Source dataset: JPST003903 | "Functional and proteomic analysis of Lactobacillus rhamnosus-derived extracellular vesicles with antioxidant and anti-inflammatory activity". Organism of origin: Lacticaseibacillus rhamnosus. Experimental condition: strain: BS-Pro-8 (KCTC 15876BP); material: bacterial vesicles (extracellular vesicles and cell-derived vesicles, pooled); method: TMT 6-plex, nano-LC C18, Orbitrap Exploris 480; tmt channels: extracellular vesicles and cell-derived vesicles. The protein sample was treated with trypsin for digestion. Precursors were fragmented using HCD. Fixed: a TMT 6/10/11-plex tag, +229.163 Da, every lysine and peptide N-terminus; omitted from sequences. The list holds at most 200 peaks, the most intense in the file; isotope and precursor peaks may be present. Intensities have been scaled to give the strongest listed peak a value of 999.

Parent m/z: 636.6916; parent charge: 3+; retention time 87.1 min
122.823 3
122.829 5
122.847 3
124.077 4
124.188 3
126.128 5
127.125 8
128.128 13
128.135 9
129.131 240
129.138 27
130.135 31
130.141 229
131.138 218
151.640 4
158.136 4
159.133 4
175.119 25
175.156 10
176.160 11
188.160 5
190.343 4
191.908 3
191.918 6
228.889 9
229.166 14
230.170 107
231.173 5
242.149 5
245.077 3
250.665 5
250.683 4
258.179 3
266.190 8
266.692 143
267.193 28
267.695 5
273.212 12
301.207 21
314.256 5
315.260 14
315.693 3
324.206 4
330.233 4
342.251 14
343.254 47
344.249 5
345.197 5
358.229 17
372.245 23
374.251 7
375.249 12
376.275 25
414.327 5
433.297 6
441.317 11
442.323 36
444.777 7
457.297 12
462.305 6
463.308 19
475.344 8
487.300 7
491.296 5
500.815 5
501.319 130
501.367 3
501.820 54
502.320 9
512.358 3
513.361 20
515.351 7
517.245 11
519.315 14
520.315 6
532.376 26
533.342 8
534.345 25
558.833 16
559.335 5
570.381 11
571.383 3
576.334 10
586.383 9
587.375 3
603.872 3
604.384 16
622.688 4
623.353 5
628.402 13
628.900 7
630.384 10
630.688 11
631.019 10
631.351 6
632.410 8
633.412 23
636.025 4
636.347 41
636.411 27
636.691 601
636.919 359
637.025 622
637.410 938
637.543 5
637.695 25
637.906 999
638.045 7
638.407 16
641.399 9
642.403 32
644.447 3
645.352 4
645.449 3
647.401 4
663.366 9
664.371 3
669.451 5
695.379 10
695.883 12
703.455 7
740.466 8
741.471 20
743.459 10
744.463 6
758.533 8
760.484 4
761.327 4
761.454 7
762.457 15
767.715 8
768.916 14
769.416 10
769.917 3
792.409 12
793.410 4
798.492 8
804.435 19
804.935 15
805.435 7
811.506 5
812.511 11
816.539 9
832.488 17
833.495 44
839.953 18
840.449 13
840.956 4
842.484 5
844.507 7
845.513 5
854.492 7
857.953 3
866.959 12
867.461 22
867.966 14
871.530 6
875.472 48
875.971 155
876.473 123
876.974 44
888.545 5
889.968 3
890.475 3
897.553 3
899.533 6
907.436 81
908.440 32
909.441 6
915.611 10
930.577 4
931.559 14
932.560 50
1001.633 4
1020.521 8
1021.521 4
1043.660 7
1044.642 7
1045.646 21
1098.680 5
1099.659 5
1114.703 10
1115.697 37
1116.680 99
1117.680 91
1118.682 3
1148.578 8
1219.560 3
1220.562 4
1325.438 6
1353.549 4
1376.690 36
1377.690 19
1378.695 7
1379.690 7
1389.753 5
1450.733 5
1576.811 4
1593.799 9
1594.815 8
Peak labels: 175.119 y1, 532.376 y2, 266.692 y2^2, 647.401 y3, 324.206 y3^2, 760.484 y4, 888.545 y5, 444.777 y5^2, 1001.633 y6, 501.319 y6^2, 558.833 y7^2, 623.353 y8^2, 1389.753 y10, 695.379 y10^2, 768.916 y11^2, 804.435 y12^2, 301.207 b1, 372.245 b2, 519.315 b3, 576.334 b4, 663.366 b5, 792.409 b6, 907.436 b7, 1020.521 b8, 1148.578 b9, 1376.690 b11, 515.351 y2-17, 258.179 y2-17^2, 630.384 y3-17, 315.693 y3-17^2, 743.459 y4-17, 645.352 b5-18, 273.212 a1, 344.249 a2, 630.688 p-18^3, 636.691 p^3, 230.170 whole tag, 126.128 reporter ion, 127.125 reporter ion, 128.128 reporter ion, 128.135 reporter ion, 129.131 reporter ion, 129.138 reporter ion, 130.135 reporter ion, 130.141 reporter ion, 131.138 reporter ion, 231.173 whole tag M+1, 267.193 y2^2 M+1, 267.695 y2^2 M+2, 501.820 y6^2 M+1, 502.320 y6^2 M+2, 520.315 b3 M+1, 559.335 y7^2 M+1, 631.019 p-18^3 M+1, 631.351 p-18^3 M+2, 637.025 p^3 M+1, 664.371 b5 M+1, 695.883 y10^2 M+1, 744.463 y4-17 M+1, 769.416 y11^2 M+1, 769.917 y11^2 M+2, 793.410 b6 M+1, 804.935 y12^2 M+1, 805.435 y12^2 M+2, 908.440 b7 M+1, 909.441 b7 M+2, 1021.521 b8 M+1, 1377.690 b11 M+1, 1378.695 b11 M+2, 1379.690 b11 M+3
First choice: AAFGSEDLQLDKR (99%)
Monoisotopic mass: 1907.0518 Da
Cleavages seen: 12 of 12
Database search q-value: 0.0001
Observed mass: 1907.053 Da
Probable second peptide in the scan: QVLVEVK (2+), giving 376.275 y1, 457.297 b2, 475.344 y2, 570.381 b3, 604.384 y3, 669.451 b4, 703.455 y4, 798.492 b5, 816.539 y5, 915.611 y6